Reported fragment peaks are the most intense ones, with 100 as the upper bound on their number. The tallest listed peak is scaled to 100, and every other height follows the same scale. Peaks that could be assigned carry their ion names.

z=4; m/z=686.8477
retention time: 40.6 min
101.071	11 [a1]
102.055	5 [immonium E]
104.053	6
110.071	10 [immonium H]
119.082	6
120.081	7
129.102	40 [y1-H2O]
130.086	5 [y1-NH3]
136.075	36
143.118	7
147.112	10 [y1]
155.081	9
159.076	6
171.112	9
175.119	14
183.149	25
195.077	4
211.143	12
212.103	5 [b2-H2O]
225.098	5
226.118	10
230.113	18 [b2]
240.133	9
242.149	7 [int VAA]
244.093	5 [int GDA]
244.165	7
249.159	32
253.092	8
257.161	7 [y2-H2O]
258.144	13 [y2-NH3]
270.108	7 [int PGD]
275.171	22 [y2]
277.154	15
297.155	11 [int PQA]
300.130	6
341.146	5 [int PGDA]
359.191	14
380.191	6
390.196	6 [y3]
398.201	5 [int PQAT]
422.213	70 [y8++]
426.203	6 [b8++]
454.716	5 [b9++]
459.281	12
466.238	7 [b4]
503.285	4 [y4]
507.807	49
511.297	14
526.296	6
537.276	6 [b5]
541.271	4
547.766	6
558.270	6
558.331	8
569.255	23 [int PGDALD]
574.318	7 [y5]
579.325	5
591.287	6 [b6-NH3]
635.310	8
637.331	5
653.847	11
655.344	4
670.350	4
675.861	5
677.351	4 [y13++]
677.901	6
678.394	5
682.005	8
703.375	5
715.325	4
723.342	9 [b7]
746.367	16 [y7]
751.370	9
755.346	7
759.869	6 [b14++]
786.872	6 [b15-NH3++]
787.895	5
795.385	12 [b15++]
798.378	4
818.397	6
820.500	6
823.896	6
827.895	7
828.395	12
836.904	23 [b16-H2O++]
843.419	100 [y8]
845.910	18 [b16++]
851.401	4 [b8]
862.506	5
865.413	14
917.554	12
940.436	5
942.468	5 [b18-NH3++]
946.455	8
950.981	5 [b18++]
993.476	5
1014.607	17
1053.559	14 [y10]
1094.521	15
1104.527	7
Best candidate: QTHVAADQGQEKPQATPLPGDALDQK isolated at M+1, probability 0.90
Mods: none
Formula: C116H187N35O42
Share of listed intensity explained: 49%
From protein: Ras-responsive element-binding protein 1 (RREB1, Q92766)
Residues: 336-361
Species: Homo sapiens
Observed mass: 2743.362 Da (M+1 peak)
Stretches of unproven order: Q1-T2, H3-V4, A6-D7, Q10-P13, P17-L18, G20-D21

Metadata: Organism: Homo sapiens. Conditions of this sample: method: strong cation exchange fractionation; extract: strong cation exchange peptide fraction; fraction: SCX fraction 4. enzyme=trypsin. MS/MS fragmentation: HCD.